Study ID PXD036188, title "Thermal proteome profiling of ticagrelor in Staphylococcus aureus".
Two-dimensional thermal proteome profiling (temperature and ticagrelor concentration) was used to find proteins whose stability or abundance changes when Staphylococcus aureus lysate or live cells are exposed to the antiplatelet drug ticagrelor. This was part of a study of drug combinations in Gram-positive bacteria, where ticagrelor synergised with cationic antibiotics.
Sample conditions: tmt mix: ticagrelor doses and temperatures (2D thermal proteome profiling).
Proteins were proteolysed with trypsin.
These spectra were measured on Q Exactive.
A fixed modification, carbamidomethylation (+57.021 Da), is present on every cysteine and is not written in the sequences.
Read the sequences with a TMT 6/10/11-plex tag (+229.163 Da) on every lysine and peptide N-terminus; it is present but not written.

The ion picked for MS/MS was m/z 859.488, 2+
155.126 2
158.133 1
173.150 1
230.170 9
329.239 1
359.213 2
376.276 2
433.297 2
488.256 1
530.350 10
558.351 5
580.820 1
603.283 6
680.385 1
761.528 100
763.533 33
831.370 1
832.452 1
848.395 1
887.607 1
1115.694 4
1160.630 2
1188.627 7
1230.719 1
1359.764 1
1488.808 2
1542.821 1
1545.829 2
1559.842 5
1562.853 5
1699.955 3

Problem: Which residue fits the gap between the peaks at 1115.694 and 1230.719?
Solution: Difference 115.025, in line with aspartate (D) (residue mass 115.027).

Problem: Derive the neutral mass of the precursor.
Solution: 1716.961 Da, where the mass equals 2 times (m/z − 1.00728).

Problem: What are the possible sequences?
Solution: EEDNNKPGK
ID confidence: 99%

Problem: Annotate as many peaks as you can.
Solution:
m/z 230.17: whole tag
m/z 359.21: b1
m/z 376.28: y1
m/z 433.30: y2
m/z 488.26: b2
m/z 530.35: y3
m/z 558.35: y6(2+)
m/z 603.28: b3
m/z 680.39: y8(2+)
m/z 831.37: b5
m/z 887.61: y4
m/z 1115.69: y6
m/z 1160.63: a6
m/z 1188.63: b6
m/z 1230.72: y7
m/z 1359.76: y8

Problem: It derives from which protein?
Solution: Immunoglobulin G-binding protein A (spa, P38507), residues 328 to 336 (shared; other genes: 70).